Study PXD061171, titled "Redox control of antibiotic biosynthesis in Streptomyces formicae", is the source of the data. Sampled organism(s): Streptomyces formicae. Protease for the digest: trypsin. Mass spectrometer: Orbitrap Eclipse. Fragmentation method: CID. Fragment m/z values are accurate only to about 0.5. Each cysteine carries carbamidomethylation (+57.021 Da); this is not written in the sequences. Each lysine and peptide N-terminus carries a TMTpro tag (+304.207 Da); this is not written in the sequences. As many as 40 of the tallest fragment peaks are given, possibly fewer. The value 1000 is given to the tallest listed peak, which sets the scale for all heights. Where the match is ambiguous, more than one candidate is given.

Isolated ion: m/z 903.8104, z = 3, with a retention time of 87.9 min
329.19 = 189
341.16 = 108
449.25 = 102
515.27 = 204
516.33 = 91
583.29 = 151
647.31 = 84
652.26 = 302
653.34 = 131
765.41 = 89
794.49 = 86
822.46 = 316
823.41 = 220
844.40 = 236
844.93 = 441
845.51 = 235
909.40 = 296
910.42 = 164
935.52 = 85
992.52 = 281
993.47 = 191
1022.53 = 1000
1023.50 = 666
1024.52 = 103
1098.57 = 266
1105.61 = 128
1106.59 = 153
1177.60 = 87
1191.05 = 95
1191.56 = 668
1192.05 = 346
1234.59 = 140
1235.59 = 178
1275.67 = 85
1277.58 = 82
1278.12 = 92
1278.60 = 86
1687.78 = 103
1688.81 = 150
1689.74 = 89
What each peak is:
329.19 y3
515.27 y5
652.26 y6
765.41 y7
822.46 y8
935.52 y9
992.52 y10
1105.61 y11
1234.59 y12
1687.78 y17
844.93 y17++
449.25 b2
647.31 b4
794.49 b5
909.40 b6
1022.53 b7
1098.57 b19++
1191.56 b21++
516.33 y5 isotope
653.34 y6 isotope
910.42 b6 isotope
993.47 y10 isotope
1023.50 b7 isotope
Candidate: GSPTFDLPGGELELGIGIHGEPGR
Certainty: very high
Chemical formula: C114[13C]7H190N30[15N]2O38
Calculated monoisotopic mass: 2708.4094 Da
Precursor mass error: -0.0 ppm
Source protein: phosphoenolpyruvate--glycerone phosphotransferase (KY5_0811, A0A291Q277)
Residues: 200-223
Order not fixed by the main ion series: G1-S2, P3-T4, P8-L12, G20-E21, P22-R24